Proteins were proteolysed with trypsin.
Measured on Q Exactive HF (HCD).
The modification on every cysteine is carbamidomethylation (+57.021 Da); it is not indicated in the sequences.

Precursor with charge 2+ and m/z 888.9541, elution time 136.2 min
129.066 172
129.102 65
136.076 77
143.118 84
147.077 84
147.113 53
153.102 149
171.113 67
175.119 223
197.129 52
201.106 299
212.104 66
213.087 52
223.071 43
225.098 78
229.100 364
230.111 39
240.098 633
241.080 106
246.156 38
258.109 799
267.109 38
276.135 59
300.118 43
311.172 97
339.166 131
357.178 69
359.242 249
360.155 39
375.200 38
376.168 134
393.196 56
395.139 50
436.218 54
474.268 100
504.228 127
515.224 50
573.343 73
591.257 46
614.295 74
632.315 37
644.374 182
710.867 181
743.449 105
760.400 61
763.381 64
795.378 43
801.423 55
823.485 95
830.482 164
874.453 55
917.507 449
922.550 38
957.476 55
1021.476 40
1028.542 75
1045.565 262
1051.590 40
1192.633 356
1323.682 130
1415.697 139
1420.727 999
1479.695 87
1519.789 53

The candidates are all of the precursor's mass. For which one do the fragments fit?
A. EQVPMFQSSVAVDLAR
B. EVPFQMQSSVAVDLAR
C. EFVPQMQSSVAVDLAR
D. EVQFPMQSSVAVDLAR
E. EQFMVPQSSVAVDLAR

A fits best.

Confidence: 0.99
Peak identities: 143.118 is internal-VA-CO, 171.113 is internal-VA, 175.119 is y1, 197.129 is internal-VP, 201.106 is internal-PM-CO, 229.100 is internal-PM, 230.111 is a2, 240.098 is b2-H2O, 241.080 is b2-NH3, 246.156 is y2, 258.109 is b2, 276.135 is internal-FQ, 339.166 is b3-H2O, 357.178 is b3, 359.242 is y3, 376.168 is internal-PMF, 436.218 is b4-H2O, 474.268 is y4, 504.228 is internal-PMFQ, 591.257 is internal-PMFQS, 644.374 is y6, 710.867 is y13 2+, 743.449 is y7, 760.400 is y14 2+, 830.482 is y8, 917.507 is y9, 1028.542 is y10-NH3, 1045.565 is y10, 1192.633 is y11, 1323.682 is y12, 1420.727 is y13, 1519.789 is y14